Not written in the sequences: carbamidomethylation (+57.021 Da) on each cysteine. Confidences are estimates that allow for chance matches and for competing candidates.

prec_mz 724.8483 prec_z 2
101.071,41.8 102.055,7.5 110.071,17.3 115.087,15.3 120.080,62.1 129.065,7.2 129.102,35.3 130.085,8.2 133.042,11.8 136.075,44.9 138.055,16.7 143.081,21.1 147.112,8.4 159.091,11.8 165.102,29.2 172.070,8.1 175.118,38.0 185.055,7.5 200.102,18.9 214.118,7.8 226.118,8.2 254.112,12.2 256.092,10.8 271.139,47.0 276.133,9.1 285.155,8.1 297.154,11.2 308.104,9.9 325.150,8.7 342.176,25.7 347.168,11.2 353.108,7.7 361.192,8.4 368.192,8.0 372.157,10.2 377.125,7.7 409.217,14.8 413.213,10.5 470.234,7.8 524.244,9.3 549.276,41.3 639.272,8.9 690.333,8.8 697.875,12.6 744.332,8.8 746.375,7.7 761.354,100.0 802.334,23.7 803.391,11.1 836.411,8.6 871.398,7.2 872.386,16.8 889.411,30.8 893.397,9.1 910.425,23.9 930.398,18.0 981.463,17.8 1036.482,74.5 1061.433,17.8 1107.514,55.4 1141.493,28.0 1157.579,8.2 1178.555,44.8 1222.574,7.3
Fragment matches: 175.118 = y1 +R | 549.276 = y4 +STW | 761.354 = y6 +PD | 889.411 = y7 +Q | 1036.482 = y8 +F | 1107.514 = y9 +A | 1178.555 = y10 +A | 143.081 = b2 +AA | 271.139 = b3 +Q | 342.176 = b4 +A | 413.213 = b5 +A | 744.332 = y6-NH3 | 871.398 = y7-H2O | 872.386 = y7-NH3 | 254.112 = b3-NH3 | 325.150 = b4-NH3 | 115.087 = a2 | 200.102 = int(AQ) | 226.118 = int(QP) | 276.133 = int(FQ) | 347.168 = int(AFQ) | 101.071 = imm Q | 120.080 = imm F | 159.091 = imm W
Plausible peptides:
#1 AAQAAFQPDSTWR	0.99
Modified residues: none; Formula: C64H93N19O20; Monoisotopic mass: 1447.6844 Da; Share of listed intensity explained: 57%; Bonds covered: 8 of 12; Species: Mytilus edulis; Observed mass: 1447.682 Da

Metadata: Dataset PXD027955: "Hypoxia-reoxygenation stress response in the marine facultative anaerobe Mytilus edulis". The sample was taken from Mytilus edulis. Recorded for this sample: material: digestive gland mitochondria; extract: phosphoprotein enrichment; treatment: normoxic control. Proteins were digested with trypsin. MS used: Q Exactive.